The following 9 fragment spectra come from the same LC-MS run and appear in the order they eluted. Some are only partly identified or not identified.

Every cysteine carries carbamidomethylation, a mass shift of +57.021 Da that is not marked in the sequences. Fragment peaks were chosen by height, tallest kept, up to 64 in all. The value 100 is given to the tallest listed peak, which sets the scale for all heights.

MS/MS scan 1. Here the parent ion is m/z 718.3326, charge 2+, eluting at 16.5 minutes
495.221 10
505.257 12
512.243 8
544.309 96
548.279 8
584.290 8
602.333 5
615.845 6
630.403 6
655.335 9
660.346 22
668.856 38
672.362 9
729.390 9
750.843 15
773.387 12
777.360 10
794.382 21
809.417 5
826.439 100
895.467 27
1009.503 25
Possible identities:
1) LGASNS[Phospho]PGQPNSVK | 98%
Molecular formula: C56H95N18O24P
Calculated mass: 1434.6504 Da
Backbone bonds with an ion: 4 of 13
Source protein: RNA-binding protein 25 (RBM25, P49756)
Peak annotations: 505.257 -> y10-H3PO4²⁺, 512.243 -> b6-H3PO4, 544.309 -> y5, 584.290 -> y12-H3PO4²⁺, 655.335 -> y6-NH3, 672.362 -> y6, 729.390 -> y7, 794.382 -> b9-H3PO4, 809.417 -> y8-NH3, 826.439 -> y8, 895.467 -> y9-H3PO4, 1009.503 -> y10-H3PO4

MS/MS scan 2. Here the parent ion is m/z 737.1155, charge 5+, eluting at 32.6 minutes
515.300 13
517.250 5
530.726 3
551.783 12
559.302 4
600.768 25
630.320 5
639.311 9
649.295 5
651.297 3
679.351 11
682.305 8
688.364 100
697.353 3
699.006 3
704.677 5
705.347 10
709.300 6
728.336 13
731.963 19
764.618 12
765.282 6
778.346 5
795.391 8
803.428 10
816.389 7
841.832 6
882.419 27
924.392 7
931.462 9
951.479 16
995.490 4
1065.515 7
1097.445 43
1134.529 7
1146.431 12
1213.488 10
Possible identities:
1) MLPHAPGVQM[Oxidation]QAIPEDAVHEDS[Phospho]GDEDGEDPDKR | 80%
2) M[Oxidation]LPHAPGVQMQAIPEDAVHEDS[Phospho]GDEDGEDPDKR | 5%
The site of the modification is ambiguous.
Source protein: Histone deacetylase 2 (HDAC2, Q92769)
Peak annotations (best match): 515.300 -> y4, 530.726 -> y9²⁺, 559.302 -> internal-PHAPGV, 630.320 -> y5, 639.311 -> b12²⁺, 649.295 -> internal-PEDAVH, 764.618 -> y20³⁺, 803.428 -> b8, 816.389 -> y7, 841.832 -> y15-H3PO4²⁺, 951.479 -> b18²⁺, 1097.445 -> y20-H3PO4²⁺, 1146.431 -> y20²⁺

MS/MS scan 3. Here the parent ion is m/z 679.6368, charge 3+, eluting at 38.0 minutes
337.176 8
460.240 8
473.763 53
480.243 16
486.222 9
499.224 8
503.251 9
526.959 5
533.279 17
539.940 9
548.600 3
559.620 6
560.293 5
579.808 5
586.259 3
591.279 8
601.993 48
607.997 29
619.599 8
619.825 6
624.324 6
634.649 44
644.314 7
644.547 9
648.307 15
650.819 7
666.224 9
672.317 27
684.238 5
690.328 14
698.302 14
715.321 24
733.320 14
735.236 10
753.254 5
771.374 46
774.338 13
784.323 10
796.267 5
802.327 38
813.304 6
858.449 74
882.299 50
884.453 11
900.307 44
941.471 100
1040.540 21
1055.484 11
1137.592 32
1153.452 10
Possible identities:
1) RSDS[Phospho]ASSEPVGIYQGFEK | 50%
2) RS[Phospho]DSASSEPVGIYQGFEK | 35%
The site of the modification is ambiguous.
Source protein: Protein kinase C delta type (PRKCD, Q05655)
Peak annotations (best match): 480.243 -> y4, 499.224 -> b5-H3PO4, 560.293 -> y10-H2O²⁺, 586.259 -> b6-H3PO4, 591.279 -> y5-NH3, 666.224 -> b6-H2O, 684.238 -> b6, 753.254 -> b7-H2O, 771.374 -> y6, 802.327 -> b8-H3PO4, 882.299 -> b8-H2O, 884.453 -> y7, 900.307 -> b8, 941.471 -> y8, 1040.540 -> y9, 1055.484 -> b11-H3PO4, 1137.592 -> y10, 1153.452 -> b11

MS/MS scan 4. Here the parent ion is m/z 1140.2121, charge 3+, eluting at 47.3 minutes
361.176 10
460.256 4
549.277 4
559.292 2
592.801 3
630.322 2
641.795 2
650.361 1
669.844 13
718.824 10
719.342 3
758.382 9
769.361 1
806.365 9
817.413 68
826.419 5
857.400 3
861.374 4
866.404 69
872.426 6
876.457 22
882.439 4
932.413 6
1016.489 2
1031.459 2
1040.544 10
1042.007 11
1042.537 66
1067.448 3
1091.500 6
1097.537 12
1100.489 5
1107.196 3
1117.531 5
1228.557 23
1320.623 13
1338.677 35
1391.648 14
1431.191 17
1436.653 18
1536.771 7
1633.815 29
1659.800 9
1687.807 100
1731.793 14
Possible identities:
1) AFAAVPTSHPPEDAPAQPPTPGPAAS[Phospho]PEQLSFR | 90%
Molecular formula: C150H225N40O50P
Calculated mass: 3417.6031 Da
Backbone bonds with an ion: 11 of 32
Source protein: Protein scribble homolog (SCRIB, Q14160)
Peak annotations: 460.256 -> b5, 592.801 -> y11-H3PO4²⁺, 641.795 -> y11²⁺, 650.361 -> y5, 669.844 -> y13-H3PO4²⁺, 718.824 -> y13²⁺, 769.361 -> y14²⁺, 817.413 -> y16-H3PO4²⁺, 857.400 -> y16-H2O²⁺, 866.404 -> y16²⁺, 876.457 -> y7, 882.439 -> b9, 1117.531 -> b23²⁺, 1320.623 -> b13, 1338.677 -> y13-H3PO4, 1391.648 -> b14, 1431.191 -> y28-H3PO4²⁺, 1436.653 -> y13, 1536.771 -> y15-H3PO4, 1633.815 -> y16-H3PO4, 1659.800 -> a17, 1687.807 -> b17, 1731.793 -> y16

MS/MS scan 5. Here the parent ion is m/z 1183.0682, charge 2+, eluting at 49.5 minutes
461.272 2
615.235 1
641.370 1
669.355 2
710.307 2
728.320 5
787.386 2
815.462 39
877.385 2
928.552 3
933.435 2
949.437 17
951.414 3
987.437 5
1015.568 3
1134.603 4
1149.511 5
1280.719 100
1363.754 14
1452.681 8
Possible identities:
1) GDGGSTTGLSAT[Phospho]PPASLPGSLTNVK | 60%
2) GDGGS[Phospho]TTGLSATPPASLPGSLTNVK | 10%
3) GDGGST[Phospho]TGLSATPPASLPGSLTNVK | 5%
4) GDGGSTT[Phospho]GLSATPPASLPGSLTNVK | 5%
The site of the modification is ambiguous.
Source protein: Serine/threonine-protein kinase B-raf (BRAF, P15056)
Peak annotations (best match): 461.272 -> y4, 615.235 -> b8-H2O, 728.320 -> b9-H2O, 815.462 -> y8, 928.552 -> y9, 987.437 -> b12-H3PO4, 1015.568 -> y10, 1280.719 -> y13, 1363.754 -> y14-H3PO4, 1452.681 -> b17-H3PO4

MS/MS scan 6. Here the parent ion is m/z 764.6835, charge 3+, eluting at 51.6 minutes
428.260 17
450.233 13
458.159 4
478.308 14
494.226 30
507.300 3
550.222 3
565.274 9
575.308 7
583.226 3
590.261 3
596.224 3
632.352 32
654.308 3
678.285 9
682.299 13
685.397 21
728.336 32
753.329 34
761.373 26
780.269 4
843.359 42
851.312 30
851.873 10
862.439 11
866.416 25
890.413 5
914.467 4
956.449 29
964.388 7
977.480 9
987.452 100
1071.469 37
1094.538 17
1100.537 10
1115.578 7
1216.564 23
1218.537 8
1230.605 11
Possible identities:
1) S[Phospho]HNDFVAILDLPEGEHQYK | 90%
Molecular formula: C99H147N26O35P
Calculated mass: 2291.0260 Da
Backbone bonds with an ion: 6 of 18
Source protein: 5'-AMP-activated protein kinase subunit beta-2 (PRKAB2, O43741)
Peak annotations: 494.226 -> y8²⁺, 550.222 -> internal-PEGEH, 583.226 -> b5-H3PO4, 678.285 -> internal-PEGEHQ, 682.299 -> b6-H3PO4, 753.329 -> b7-H3PO4, 780.269 -> b6, 851.312 -> b7, 866.416 -> b8-H3PO4, 890.413 -> y7, 964.388 -> b8, 987.452 -> y8, 1094.538 -> b10-H3PO4, 1100.537 -> y9

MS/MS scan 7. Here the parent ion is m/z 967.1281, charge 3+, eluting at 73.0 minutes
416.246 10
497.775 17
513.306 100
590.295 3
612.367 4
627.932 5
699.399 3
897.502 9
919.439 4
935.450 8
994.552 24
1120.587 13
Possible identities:
1) VSLLFEDDVDSGGSLFGS[Phospho]PPTSVPPATK | 85%
Molecular formula: C126H196N29O47P
Calculated mass: 2898.3576 Da
Backbone bonds with an ion: 7 of 27
Peak annotations: 416.246 -> y4, 497.775 -> y10²⁺, 513.306 -> y5, 612.367 -> y6, 699.399 -> y7, 897.502 -> y9, 919.439 -> b8, 994.552 -> y10, 1120.587 -> y12-H3PO4

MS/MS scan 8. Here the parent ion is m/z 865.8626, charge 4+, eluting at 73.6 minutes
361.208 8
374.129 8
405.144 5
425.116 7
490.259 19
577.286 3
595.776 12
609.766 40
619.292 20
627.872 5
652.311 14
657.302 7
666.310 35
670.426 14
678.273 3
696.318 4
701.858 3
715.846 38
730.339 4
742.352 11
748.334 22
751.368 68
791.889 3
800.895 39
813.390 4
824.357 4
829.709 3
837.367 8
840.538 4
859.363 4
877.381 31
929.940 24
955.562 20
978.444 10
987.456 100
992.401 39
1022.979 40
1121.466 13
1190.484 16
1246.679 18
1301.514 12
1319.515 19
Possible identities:
1) CGSGPVHISGQHLVAVEEDAES[Phospho]EDEEEEDVK | 50%
2) CGSGPVHIS[Phospho]GQHLVAVEEDAESEDEEEEDVK | 25%
3) CGS[Phospho]GPVHISGQHLVAVEEDAESEDEEEEDVK | 10%
The site of the modification is ambiguous.
Source protein: Nucleophosmin (NPM1, P06748)
Peak annotations (best match): 361.208 -> y3, 490.259 -> y4, 619.292 -> y5, 657.302 -> b13-NH3²⁺, 730.339 -> y6-H2O, 742.352 -> b15-NH3²⁺, 748.334 -> y6, 791.889 -> b16-NH3²⁺, 859.363 -> y7-H2O, 877.381 -> y7, 978.444 -> b19-NH3²⁺, 992.401 -> y8, 1121.466 -> y9, 1190.484 -> y10-H3PO4, 1319.515 -> y11-H3PO4

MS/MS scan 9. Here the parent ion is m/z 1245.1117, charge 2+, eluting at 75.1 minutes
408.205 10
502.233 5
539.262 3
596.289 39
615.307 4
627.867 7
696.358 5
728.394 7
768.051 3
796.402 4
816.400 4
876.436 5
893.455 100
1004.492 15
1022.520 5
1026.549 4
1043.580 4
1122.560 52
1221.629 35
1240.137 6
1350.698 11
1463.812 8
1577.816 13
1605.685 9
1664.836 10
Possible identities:
1) LLDFGS[Phospho]LSNLQVTQPTVGMNFK | 45%
2) LLDFGSLS[Phospho]NLQVTQPTVGMNFK | 45%
The site of the modification is ambiguous.
Source protein: Small ribosomal subunit protein eS17 (RPS17, P08708)
Peak annotations (best match): 539.262 -> y4, 596.289 -> y5, 615.307 -> b6-H3PO4, 728.394 -> b7-H3PO4, 796.402 -> y7, 876.436 -> y8-NH3, 893.455 -> y8, 1004.492 -> y9-NH3, 1122.560 -> y10, 1221.629 -> y11

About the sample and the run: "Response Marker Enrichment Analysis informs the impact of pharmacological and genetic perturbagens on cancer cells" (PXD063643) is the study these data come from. The sample material stems from Homo sapiens. Sample details: strain: P31/FUJ; material: acute myeloid leukaemia cell line cells; health: acute myeloid leukaemia; treatment: cytarabine; dose: 2 µM; time: 6 h; extract: phosphopeptide enrichment (TiO2). Protein cleavage by trypsin. Data were collected on Q Exactive.